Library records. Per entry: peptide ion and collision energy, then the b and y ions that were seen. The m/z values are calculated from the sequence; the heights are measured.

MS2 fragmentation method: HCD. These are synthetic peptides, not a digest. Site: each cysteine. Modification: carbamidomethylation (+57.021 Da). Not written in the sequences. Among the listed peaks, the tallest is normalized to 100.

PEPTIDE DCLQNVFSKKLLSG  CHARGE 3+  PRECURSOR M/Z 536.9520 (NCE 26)
> mz=163.071 int=3.0 = y2+
> mz=276.065 int=33.0 = b2+
> mz=389.149 int=3.0 = b3+
> mz=440.269 int=5.0 = y8++
> mz=489.803 int=2.0 = y9++
> mz=517.208 int=1.0 = b4+
> mz=517.334 int=1.0 = y5+
> mz=546.824 int=16.0 = y10++
> mz=610.854 int=47.0 = y11++
> mz=631.250 int=2.0 = b5+
> mz=667.396 int=100.0 = y12++
> mz=723.892 int=1.0 = b12++
> mz=730.319 int=2.0 = b6+
> mz=732.461 int=3.0 = y7+
> mz=747.411 int=2.0 = y13++
> mz=879.530 int=5.0 = y8+
> mz=1092.641 int=2.0 = y10+

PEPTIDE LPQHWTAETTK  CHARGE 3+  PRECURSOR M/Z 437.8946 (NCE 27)
> mz=147.113 int=6.0 = y1+
> mz=211.144 int=2.0 = b2+
> mz=248.160 int=3.0 = y2+
> mz=349.208 int=7.0 = y3+
> mz=418.711 int=2.0 = y7++
> mz=476.262 int=4.0 = b4+
> mz=478.251 int=6.0 = y4+
> mz=487.241 int=19.0 = y8++
> mz=549.288 int=15.0 = y5+
> mz=551.270 int=6.0 = y9++
> mz=599.796 int=100.0 = y10++
> mz=650.336 int=18.0 = y6+
> mz=836.415 int=18.0 = y7+
> mz=973.474 int=19.0 = y8+
> mz=1101.532 int=1.0 = y9+

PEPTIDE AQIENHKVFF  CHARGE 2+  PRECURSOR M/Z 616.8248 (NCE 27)
> mz=166.086 int=21.0 = y1+
> mz=200.103 int=100.0 = b2+
> mz=313.155 int=57.0 = y2+
> mz=313.187 int=12.0 = b3+
> mz=411.217 int=6.0 = b7++
> mz=442.230 int=5.0 = b4+
> mz=460.751 int=29.0 = b8++
> mz=517.277 int=38.0 = y8++
> mz=534.285 int=64.0 = b9++
> mz=540.318 int=12.0 = y4+
> mz=581.306 int=11.0 = y9++
> mz=677.377 int=11.0 = y5+
> mz=693.331 int=9.0 = b6+
> mz=791.420 int=16.0 = y6+
> mz=821.426 int=22.0 = b7+
> mz=920.495 int=73.0 = b8+
> mz=1033.547 int=49.0 = y8+
> mz=1067.563 int=5.0 = b9+

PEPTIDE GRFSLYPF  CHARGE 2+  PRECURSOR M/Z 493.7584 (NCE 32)
> mz=166.086 int=1.0 = y1+
> mz=214.130 int=2.0 = b2+
> mz=263.139 int=100.0 = y2+
> mz=426.202 int=2.0 = y3+
> mz=448.230 int=4.0 = b4+
> mz=561.314 int=29.0 = b5+
> mz=724.378 int=82.0 = b6+

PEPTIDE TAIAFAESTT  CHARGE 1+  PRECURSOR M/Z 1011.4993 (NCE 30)
> mz=173.092 int=35.0 = b2+
> mz=221.113 int=14.0 = y2+
> mz=286.176 int=88.0 = b3+
> mz=357.213 int=100.0 = b4+
> mz=504.282 int=58.0 = b5+
> mz=508.225 int=16.0 = y5+
> mz=575.319 int=35.0 = b6+
> mz=704.361 int=20.0 = b7+

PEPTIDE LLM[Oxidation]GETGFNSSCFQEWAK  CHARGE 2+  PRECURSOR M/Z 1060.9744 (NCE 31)
> mz=147.113 int=29.3 = y1+
> mz=218.150 int=46.6 = y2+
> mz=227.175 int=51.7 = b2+
> mz=374.211 int=32.8 = b3+
> mz=404.229 int=72.4 = y3+
> mz=431.232 int=15.5 = b4+
> mz=533.272 int=58.6 = y4+
> mz=560.275 int=12.1 = b5+
> mz=661.330 int=44.8 = y5+
> mz=808.399 int=41.4 = y6+
> mz=968.429 int=46.6 = y7+
> mz=1055.462 int=44.8 = y8+
> mz=1142.494 int=77.6 = y9+
> mz=1256.536 int=91.4 = y10+
> mz=1403.605 int=34.5 = y11+
> mz=1460.626 int=100.0 = y12+
> mz=1561.674 int=86.2 = y13+
> mz=1690.717 int=10.3 = y14+
> mz=1747.738 int=50.0 = y15+

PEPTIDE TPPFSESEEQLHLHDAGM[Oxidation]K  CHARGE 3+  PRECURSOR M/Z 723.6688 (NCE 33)
> mz=147.113 int=29.7 = y1+
> mz=199.108 int=91.9 = b2+
> mz=294.148 int=5.4 = y2+
> mz=296.160 int=13.5 = b3+
> mz=351.170 int=21.6 = y3+
> mz=422.207 int=54.1 = y4+
> mz=462.721 int=16.2 = y8++
> mz=537.234 int=24.3 = y5+
> mz=647.814 int=5.4 = y11++
> mz=659.304 int=5.4 = b6+
> mz=674.293 int=48.7 = y6+
> mz=755.851 int=18.9 = y13++
> mz=787.377 int=27.0 = y7+
> mz=820.373 int=10.8 = y14++
> mz=863.889 int=54.1 = y15++
> mz=874.400 int=5.4 = b15++
> mz=924.436 int=35.1 = y8+
> mz=937.423 int=43.2 = y16++
> mz=938.429 int=29.7 = b17++
> mz=985.949 int=100.0 = y17++
> mz=1037.520 int=5.4 = y9+
> mz=1165.578 int=5.4 = y10+

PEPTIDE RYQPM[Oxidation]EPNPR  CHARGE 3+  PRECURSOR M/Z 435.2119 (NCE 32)
> mz=175.119 int=6.0 = y1+
> mz=224.619 int=7.0 = b3++
> mz=242.137 int=9.0 = y4++
> mz=272.172 int=17.0 = y2+
> mz=273.145 int=4.0 = b4++
> mz=320.172 int=14.0 = b2+
> mz=386.215 int=7.0 = y3+
> mz=428.703 int=7.0 = y7++
> mz=448.230 int=100.0 = b3+
> mz=483.267 int=85.0 = y4+
> mz=612.310 int=19.0 = y5+
> mz=692.318 int=7.0 = b5+
> mz=759.345 int=4.0 = y6+
> mz=821.361 int=2.0 = b6+
> mz=856.398 int=1.0 = y7+

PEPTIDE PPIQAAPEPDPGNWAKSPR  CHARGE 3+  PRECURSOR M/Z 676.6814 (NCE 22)
> mz=359.204 int=2.0 = y3+
> mz=487.299 int=2.0 = y4+
> mz=506.770 int=100.0 = y9++
> mz=558.336 int=3.0 = y5+
> mz=578.330 int=5.0 = b6+
> mz=612.810 int=11.0 = y11++
> mz=725.857 int=2.0 = y13++
> mz=744.415 int=2.0 = y6+
> mz=804.425 int=10.0 = b8+
> mz=1012.532 int=3.0 = y9+
> mz=1016.505 int=36.0 = b10+

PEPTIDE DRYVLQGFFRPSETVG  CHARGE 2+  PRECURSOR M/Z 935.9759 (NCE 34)
> mz=175.108 int=3.0 = y2+
> mz=272.135 int=11.0 = b2+
> mz=435.199 int=4.0 = b3+
> mz=534.267 int=7.0 = b4+
> mz=589.283 int=9.0 = y6+
> mz=641.838 int=21.0 = b10++
> mz=647.351 int=6.0 = b5+
> mz=745.384 int=4.0 = y7+
> mz=775.410 int=7.0 = b6+
> mz=798.402 int=16.0 = b13++
> mz=832.431 int=5.0 = b7+
> mz=848.926 int=8.0 = b14++
> mz=878.462 int=100.0 = y15++
> mz=892.452 int=5.0 = y8+
> mz=898.460 int=7.0 = b15++
> mz=979.500 int=5.0 = b8+
> mz=1039.521 int=4.0 = y9+
> mz=1096.542 int=14.0 = y10+
> mz=1126.568 int=4.0 = b9+
> mz=1224.601 int=10.0 = y11+
> mz=1337.685 int=11.0 = y12+
> mz=1436.753 int=2.0 = y13+

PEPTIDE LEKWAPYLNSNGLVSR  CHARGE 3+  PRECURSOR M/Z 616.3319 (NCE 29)
> mz=175.119 int=11.0 = y1+
> mz=243.134 int=16.0 = b2+
> mz=262.151 int=23.0 = y2+
> mz=323.188 int=1.0 = y6++
> mz=361.219 int=48.0 = y3+
> mz=363.203 int=17.0 = b6++
> mz=366.704 int=1.0 = y7++
> mz=371.229 int=5.0 = b3+
> mz=423.725 int=3.0 = y8++
> mz=444.734 int=9.0 = b7++
> mz=474.303 int=16.0 = y4+
> mz=480.267 int=3.0 = y9++
> mz=501.276 int=10.0 = b8++
> mz=531.325 int=73.0 = y5+
> mz=557.308 int=12.0 = b4+
> mz=558.298 int=7.0 = b9++
> mz=561.799 int=1.0 = y10++
> mz=601.814 int=20.0 = b10++
> mz=610.325 int=40.0 = y11++
> mz=628.345 int=56.0 = b5+
> mz=645.368 int=59.0 = y6+
> mz=645.844 int=4.0 = y12++
> mz=687.346 int=2.0 = b12++
> mz=725.398 int=8.0 = b6+
> mz=732.400 int=74.0 = y7+
> mz=793.422 int=2.0 = b14++
> mz=802.931 int=8.0 = y14++
> mz=846.443 int=100.0 = y8+
> mz=867.452 int=3.0 = y15++
> mz=888.461 int=53.0 = b7+
> mz=959.527 int=20.0 = y9+
> mz=1001.545 int=13.0 = b8+
> mz=1115.588 int=3.0 = b9+
> mz=1122.590 int=4.0 = y10+
> mz=1202.620 int=3.0 = b10+
> mz=1219.643 int=4.0 = y11+
> mz=1290.680 int=1.0 = y12+

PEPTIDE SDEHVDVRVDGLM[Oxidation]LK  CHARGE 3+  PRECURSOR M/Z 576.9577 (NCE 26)
> mz=147.113 int=2.4 = y1+
> mz=203.066 int=2.4 = b2+
> mz=469.168 int=4.9 = b4+
> mz=523.805 int=100.0 = y9++
> mz=568.236 int=4.9 = b5+
> mz=581.318 int=9.8 = y10++
> mz=630.853 int=12.2 = y11++
> mz=661.820 int=2.4 = b12++
> mz=683.263 int=46.3 = b6+
> mz=699.382 int=9.8 = y12++
> mz=735.338 int=7.3 = b13++
> mz=763.903 int=4.9 = y13++